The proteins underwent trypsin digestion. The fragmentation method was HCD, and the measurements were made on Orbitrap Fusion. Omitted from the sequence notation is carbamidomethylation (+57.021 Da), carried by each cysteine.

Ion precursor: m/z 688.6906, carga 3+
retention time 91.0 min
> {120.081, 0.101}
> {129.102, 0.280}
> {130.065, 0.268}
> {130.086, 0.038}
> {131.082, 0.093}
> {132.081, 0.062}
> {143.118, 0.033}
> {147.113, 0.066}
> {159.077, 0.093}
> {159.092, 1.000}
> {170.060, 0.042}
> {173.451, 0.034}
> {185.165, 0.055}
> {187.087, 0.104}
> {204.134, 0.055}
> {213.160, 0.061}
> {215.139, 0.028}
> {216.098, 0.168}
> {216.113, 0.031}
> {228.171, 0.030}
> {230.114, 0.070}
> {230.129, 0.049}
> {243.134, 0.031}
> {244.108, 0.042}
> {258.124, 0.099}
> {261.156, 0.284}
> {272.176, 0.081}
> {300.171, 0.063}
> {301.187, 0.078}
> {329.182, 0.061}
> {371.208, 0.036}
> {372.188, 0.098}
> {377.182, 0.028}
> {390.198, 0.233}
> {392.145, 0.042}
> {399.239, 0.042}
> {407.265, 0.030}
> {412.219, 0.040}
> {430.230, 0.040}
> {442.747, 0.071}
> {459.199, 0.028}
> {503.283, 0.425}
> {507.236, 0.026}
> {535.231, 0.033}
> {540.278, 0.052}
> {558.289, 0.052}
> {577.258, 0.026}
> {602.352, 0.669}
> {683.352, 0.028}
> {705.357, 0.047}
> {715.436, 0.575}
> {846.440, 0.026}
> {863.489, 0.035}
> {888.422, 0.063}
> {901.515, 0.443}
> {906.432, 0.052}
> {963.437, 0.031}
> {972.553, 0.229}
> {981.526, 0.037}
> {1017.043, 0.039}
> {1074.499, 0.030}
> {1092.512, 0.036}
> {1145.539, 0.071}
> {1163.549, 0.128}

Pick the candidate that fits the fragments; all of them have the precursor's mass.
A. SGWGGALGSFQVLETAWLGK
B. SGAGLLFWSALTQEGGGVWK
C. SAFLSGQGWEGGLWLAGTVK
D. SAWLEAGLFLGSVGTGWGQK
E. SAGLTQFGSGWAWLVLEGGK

E fits best. Matches among the b and y ions: 2 for A, 2 for B, 2 for C, 2 for D and 19 for E.

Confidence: 0.99
Explained peaks: 147.113 y1 +K, 204.134 y2 +G, 261.156 y3 +G, 131.082 y3^2+, 390.198 y4 +E, 503.283 y5 +L, 602.352 y6 +V, 715.436 y7 +L, 901.515 y8 +W, 972.553 y9 +A, 159.077 b2 +SA, 216.098 b3 +G, 329.182 b4 +L, 430.230 b5 +T, 558.289 b6 +Q, 705.357 b7 +F, 906.432 b10 +GSG, 1092.512 b11 +W, 1163.549 b12 +A, 129.102 y1-18, 130.086 y1-17, 372.188 y4-18, 442.747 y8-17^2+, 412.219 b5-18, 540.278 b6-18, 888.422 b10-18, 1074.499 b11-18, 1145.539 b12-18, 301.187 a4, 185.165 int(LV-28), 213.160 int(LV), 215.139 int(LT), 216.113 int(GW-28), 230.114 int(TQ), 230.129 int(WA-28), 243.134 int(LE), 244.108 int(GW), 258.124 int(WA), 272.176 int(WL-28), 300.171 int(WL), 371.208 int(AWL), 377.182 int(TQF), 399.239 int(WLV), 120.081 immonium F, 159.092 immonium W